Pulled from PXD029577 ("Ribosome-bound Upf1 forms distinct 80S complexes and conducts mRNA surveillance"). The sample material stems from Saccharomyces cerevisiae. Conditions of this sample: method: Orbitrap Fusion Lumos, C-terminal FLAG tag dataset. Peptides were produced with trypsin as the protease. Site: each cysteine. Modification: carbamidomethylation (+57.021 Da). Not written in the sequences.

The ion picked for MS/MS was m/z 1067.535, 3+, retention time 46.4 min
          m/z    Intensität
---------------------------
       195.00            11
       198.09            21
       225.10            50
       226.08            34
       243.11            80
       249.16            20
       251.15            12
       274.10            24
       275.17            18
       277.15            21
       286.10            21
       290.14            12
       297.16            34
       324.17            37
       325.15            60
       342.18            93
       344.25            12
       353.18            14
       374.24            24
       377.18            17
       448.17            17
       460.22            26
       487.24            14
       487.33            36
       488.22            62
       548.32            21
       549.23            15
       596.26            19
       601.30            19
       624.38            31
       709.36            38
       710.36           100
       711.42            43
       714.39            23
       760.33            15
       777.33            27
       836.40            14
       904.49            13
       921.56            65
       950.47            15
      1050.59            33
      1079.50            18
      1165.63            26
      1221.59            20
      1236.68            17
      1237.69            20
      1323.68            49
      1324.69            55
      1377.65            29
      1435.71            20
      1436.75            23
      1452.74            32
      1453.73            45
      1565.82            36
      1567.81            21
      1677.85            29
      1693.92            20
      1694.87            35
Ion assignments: b3 (342.18); b2 (243.11); y8 (921.56); b4-NH3 (488.22); b3-NH3 (325.15); y12 isotope (1324.69); b2-H2O (225.10); y12 (1323.68); y6 (711.42); b3-H2O (324.17); y4 (487.33); y14 (1565.82); b2-NH3 (226.08); y9 (1050.59); y13 (1452.74); y5 (624.38); y10 (1165.63); int. SAD (274.10); y3 (374.24); b6-NH3 (714.39); int. YL (277.15); int. YL-CO (249.16); y13-NH3 (1435.71); b5-NH3 (601.30); y2 (275.17); y11 (1236.68); int. NVY (377.18); int. HI (251.15)
Ranking:
- QNVYLLDTSSSADIQLESADEPISHIVQK (prob. 0.99)
Molecular formula: C138H222N36O51
Explained intensity: 59%
Protein: Sulfate adenylyltransferase (MET3, P08536)
Precursor neutral mass: 3199.583 Da